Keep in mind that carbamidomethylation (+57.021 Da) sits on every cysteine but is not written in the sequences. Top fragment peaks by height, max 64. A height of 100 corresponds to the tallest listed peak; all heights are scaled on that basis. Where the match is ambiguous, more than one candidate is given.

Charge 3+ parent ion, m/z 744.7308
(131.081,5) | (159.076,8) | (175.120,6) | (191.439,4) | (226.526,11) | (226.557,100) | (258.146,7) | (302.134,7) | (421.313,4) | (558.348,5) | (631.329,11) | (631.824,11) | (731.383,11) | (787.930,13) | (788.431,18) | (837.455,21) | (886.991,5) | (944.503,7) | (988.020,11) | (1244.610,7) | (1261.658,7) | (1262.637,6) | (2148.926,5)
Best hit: TGVSDVVITVPGWFTDVQRR
How sure: 99%
PTMs: none
Calculated monoisotopic mass: 2231.1699 Da
Mass error: +0.3 ppm
Explained intensity: 52%
Backbone bonds with an ion: 10 of 19
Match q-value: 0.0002
Source protein: Heat shock protein 70 (FOMPIDRAFT_1025113, S8DVH0)
Residues: 135-154
Stretches of unproven order: T1-G2, T9-V10, P11-D16, V17-R19
What each peak is:
a2 131.081
b2 159.076
y1 175.120
b3 258.146
internal-VSD 302.134
y4 558.348
y10(2+) 631.329
y12(2+) 731.383
y13(2+) 787.930
y13(2+) 13C 788.431
y14(2+) 837.455
y15(2+) 886.991
y16(2+) 944.503
y17(2+) 988.020
y10-NH3 1244.610
y10 1261.658

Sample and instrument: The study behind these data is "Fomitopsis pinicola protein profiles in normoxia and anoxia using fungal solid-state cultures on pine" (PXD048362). Source organism: Fomitopsis pinicola. Proteins were digested with trypsin. Acquisition was done on Orbitrap Exploris 480.